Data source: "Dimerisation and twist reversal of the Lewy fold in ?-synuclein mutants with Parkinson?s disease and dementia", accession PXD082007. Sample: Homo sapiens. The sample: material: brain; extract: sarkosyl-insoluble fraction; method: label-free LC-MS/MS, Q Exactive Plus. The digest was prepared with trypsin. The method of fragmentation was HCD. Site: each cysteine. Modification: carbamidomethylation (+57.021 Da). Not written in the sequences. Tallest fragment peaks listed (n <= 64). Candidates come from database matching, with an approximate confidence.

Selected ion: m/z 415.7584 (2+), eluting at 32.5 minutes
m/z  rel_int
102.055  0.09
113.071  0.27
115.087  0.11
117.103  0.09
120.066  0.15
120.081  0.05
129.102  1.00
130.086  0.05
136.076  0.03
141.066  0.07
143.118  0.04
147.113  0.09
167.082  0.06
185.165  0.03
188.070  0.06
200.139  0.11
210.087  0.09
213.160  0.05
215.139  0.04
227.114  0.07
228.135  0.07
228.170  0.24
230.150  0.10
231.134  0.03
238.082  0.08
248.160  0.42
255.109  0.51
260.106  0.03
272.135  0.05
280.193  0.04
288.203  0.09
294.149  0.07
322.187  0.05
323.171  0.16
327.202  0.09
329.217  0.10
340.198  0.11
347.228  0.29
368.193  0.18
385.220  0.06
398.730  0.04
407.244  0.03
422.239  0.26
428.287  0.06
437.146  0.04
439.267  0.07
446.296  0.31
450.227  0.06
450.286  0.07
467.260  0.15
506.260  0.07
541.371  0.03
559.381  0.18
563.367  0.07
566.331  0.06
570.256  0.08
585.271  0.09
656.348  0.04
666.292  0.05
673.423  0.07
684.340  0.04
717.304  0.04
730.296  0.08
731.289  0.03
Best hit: RDLVLSK
Match probability: 0.80
Neutral mass: 829.502 Da
Labelled peaks:
129.102: y(1)-H2O
130.086: y(1)-NH3
147.113: y(1)
215.139: y(4)-NH3++
255.109: b(2)-NH3
272.135: b(2)
280.193: y(5)++
329.217: y(3)-H2O
347.228: y(3)
368.193: b(3)-NH3
385.220: b(3)
407.244: p-NH3++
428.287: y(4)-H2O
446.296: y(4)
467.260: b(4)-NH3
541.371: y(5)-H2O
559.381: y(5)